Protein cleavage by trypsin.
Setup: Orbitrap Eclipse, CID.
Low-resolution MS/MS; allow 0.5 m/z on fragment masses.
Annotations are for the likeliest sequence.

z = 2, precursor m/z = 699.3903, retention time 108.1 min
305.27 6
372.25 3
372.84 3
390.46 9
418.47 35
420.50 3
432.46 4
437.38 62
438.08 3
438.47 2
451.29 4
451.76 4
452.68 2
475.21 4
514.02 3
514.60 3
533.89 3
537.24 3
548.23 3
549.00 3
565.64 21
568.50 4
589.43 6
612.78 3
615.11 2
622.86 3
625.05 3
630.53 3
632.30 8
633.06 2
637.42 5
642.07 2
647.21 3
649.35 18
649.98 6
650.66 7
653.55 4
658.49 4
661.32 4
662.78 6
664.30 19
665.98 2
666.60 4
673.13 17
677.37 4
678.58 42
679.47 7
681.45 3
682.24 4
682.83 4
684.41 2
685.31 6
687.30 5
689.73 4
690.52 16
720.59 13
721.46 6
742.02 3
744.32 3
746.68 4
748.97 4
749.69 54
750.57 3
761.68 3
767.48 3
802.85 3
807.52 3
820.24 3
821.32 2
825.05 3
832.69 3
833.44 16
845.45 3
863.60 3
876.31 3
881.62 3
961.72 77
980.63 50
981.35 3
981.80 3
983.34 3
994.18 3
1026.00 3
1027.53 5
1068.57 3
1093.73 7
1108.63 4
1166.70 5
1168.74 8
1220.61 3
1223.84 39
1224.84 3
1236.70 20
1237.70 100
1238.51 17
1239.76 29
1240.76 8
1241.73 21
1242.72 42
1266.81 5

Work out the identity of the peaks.
y3+ +FDR	437.38
y5+ +PD	649.35
y6+ +A	720.59
y7+ +L	833.44
y8+ +F	980.63
b1+ +(+304.21)-L	418.47
b2+ +F	565.64
b3+ +L	678.58
b4+ +A	749.69
b6+ +PD	961.72
b8+ +FD	1223.84
a1+	390.46
a3+	650.66
precursor-H2O++	690.52
b3+ iso1	679.47
y6+ iso1	721.46
b4+ iso1	750.57
b8+ iso1	1224.84

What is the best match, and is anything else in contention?
(+304.21)-LFLAPDFDR
Conf.: almost certain, 99%

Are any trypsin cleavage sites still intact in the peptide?
No missed sites.

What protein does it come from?
Very-long-chain (3R)-3-hydroxyacyl-CoA dehydratase 3 (Hacd3, Q8K2C9), residues 101 to 109.

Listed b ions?
b1, b2, b3, b4, b6 and b8.